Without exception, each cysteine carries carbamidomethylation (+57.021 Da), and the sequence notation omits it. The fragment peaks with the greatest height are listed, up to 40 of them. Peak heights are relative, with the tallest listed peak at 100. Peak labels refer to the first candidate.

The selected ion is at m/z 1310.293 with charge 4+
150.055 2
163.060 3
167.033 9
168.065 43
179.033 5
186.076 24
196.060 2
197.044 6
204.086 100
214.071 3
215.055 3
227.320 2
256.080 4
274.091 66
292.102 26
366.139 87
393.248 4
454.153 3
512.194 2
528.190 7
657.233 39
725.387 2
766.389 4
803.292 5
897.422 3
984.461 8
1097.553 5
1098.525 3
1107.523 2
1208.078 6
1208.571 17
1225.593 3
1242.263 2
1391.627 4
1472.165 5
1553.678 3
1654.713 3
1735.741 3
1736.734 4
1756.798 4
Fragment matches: no ion series assigned
Possible sequences: unknown
Measured neutral mass: 5237.143 Da

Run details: Sample conditions: material: plasma. The peptides come from proteins digested with trypsin. Fragmentation: HCD.